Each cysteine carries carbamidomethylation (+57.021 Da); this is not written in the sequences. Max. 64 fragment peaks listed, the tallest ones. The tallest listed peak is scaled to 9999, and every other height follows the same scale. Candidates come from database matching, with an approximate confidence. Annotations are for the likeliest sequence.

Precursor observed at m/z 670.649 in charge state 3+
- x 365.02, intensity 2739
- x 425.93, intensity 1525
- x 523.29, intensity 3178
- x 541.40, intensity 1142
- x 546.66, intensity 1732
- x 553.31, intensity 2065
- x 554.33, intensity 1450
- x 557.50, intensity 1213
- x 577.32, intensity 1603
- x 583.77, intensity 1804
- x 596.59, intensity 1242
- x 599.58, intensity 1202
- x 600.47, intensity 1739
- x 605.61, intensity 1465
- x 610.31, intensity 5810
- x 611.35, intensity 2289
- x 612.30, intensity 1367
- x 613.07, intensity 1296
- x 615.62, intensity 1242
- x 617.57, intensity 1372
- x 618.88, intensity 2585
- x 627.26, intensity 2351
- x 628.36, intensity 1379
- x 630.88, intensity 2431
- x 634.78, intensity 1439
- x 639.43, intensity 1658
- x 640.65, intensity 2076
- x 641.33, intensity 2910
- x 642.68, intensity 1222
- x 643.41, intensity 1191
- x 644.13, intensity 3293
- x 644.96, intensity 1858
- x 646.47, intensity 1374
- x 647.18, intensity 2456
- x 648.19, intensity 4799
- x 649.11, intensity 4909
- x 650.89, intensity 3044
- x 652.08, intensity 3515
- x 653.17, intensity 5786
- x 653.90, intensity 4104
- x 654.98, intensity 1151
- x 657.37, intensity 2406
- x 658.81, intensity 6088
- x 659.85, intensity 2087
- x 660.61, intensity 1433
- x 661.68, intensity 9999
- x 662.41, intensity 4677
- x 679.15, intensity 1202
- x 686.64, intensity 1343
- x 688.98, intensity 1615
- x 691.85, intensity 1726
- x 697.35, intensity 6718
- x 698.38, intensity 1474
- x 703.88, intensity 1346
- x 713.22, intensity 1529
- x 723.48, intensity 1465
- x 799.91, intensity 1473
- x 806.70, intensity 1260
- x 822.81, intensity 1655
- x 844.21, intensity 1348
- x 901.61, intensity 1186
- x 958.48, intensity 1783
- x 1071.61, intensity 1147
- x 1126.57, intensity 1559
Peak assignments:
553.31,y5
610.31,y6 +G
697.35,y7 +S
901.61,y9 +GF
958.48,y10 +G
523.29,y11++ +S
640.65,y13++ +FS
583.77,b14++
657.37,b15++ or b8-NH3
611.35,y6 13C
698.38,y7 13C
Putative IDs:
1. SSKGSIGGGFSSGGFSGGSFSR: low, 45%
2. SSKGSLGGGFSSGGFSGGSFSR: low, 45%
Observed mass: 2008.925 Da

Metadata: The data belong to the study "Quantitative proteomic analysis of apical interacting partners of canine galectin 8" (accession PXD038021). Source species: Canis lupus familiaris. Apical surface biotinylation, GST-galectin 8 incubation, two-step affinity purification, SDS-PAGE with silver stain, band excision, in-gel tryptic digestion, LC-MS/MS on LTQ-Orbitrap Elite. Sample conditions: treatment: GST-galectin 8 pull-down; extract: apical biotinylation and two-step affinity purification. Protease used: trypsin. Run on LTQ Orbitrap Elite, fragmented with CID. Fragment masses are of low resolution, good to about 0.5 m/z.